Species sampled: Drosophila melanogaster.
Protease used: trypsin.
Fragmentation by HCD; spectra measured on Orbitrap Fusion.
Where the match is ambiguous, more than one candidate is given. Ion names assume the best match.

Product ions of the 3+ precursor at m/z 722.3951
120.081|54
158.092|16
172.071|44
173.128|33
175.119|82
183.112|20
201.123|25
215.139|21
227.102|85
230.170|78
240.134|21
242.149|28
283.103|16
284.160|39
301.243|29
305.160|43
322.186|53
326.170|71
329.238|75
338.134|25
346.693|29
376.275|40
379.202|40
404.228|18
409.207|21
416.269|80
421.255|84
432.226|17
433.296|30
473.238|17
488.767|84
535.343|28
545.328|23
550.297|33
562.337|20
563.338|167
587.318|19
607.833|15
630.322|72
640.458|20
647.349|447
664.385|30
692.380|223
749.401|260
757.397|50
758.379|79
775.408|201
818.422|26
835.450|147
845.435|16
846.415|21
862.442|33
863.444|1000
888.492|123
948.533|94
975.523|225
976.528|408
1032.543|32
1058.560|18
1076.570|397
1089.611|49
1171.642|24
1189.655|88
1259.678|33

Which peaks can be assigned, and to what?
175.119 [y1 +R], 322.186 [y2 +F], 421.255 [y3 +V], 550.297 [y4 +E], 647.349 [y5 +P], 775.408 [y6 +Q], 888.492 [y7 +I], 975.523 [y8 +S], 1076.570 [y9 +T], 1189.655 [y10 +L], 329.238 [b1 +(tmt)-V], 416.269 [b2 +S], 563.338 [b3 +F], 692.380 [b4 +E], 749.401 [b5 +G], 863.444 [b6 +N], 976.528 [b7 +L], 1089.611 [b8 +L], 158.092 [y1-NH3], 305.160 [y2-NH3], 404.228 [y3-NH3], 630.322 [y5-NH3], 757.397 [y6-H2O], 758.379 [y6-NH3], 379.202 [y6-H2O++], 1058.560 [y9-H2O], 1171.642 [y10-H2O], 545.328 [b3-H2O], 845.435 [b6-H2O], 846.415 [b6-NH3], 1259.678 [b10-H2O], 301.243 [a1], 535.343 [a3], 664.385 [a4], 835.450 [a6], 948.533 [a7], 172.071 [int. GN], 173.128 [int. SI-CO], 183.112 [int. SI-H2O], 201.123 [int. SI], 215.139 [int. LT], 227.102 [int. PE], 242.149 [int. IQ], 326.170 [int. PEV], 473.238 [int. PEVF], 120.081 [imm(F)], 230.170 [tag ion]

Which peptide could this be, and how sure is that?
* (tmt)-VSFEGNLLTSIQPEVFR | 99%

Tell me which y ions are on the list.
y1, y2, y3, y4, y5, y6, y7, y8, y9 and y10.

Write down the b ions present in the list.
b1, b2, b3, b4, b5, b6, b7 and b8.

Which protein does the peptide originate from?
FI14346p (CG4950-RB, D5SHQ3), residues 200 to 216; number of other genes with the same peptide: 1.